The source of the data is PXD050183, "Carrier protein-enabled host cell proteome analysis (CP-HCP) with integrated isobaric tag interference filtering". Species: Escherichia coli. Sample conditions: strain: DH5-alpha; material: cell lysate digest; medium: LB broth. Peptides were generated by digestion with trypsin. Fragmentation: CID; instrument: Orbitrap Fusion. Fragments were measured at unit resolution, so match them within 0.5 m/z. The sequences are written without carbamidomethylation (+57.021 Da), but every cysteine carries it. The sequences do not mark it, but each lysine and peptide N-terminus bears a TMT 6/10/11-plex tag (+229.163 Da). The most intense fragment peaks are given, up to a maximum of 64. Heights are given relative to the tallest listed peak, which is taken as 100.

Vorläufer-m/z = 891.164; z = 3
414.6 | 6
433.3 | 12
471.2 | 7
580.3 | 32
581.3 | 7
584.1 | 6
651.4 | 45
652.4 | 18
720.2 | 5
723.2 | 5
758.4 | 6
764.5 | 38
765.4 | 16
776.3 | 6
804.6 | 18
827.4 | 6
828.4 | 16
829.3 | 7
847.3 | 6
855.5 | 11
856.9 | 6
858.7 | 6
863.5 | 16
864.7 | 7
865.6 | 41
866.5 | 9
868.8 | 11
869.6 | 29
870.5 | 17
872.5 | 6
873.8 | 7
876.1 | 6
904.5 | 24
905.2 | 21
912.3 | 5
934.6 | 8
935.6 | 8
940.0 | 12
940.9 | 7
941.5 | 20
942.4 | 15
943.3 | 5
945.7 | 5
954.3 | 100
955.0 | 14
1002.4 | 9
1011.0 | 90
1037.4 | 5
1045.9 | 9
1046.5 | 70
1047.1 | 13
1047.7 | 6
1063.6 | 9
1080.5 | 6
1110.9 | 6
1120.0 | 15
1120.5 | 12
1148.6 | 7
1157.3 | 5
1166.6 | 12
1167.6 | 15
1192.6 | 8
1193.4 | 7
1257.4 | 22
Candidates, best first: {"RQANELPGAPSQEEAVIAFGK at M+1": 0.50, "RQANELPGAPSQ(deam)EEAVIAFGK": 0.25, "RQAN(deam)ELPGAPSQEEAVIAFGK": 0.05}
Peak identities (top candidate): y2 433.3, b6^2+ 471.2, y3 580.3, y3 isotope 581.3, y4 651.4, y4 isotope 652.4, y5 764.5, y5 isotope 765.4, b13^2+ 804.6, b5 828.4, b5 isotope 829.3, y6 863.5, y6 isotope 864.7, y15^2+ 865.6, b14^2+ 868.8, b15^2+ 904.5, y7 934.6, b6 941.5, b6 isotope 942.4, b16^2+ 954.3, b17^2+ 1011.0, b18^2+ 1046.5, y8 1063.6, b19^2+ 1120.0, b9 1166.6, y9 1192.6, y9 isotope 1193.4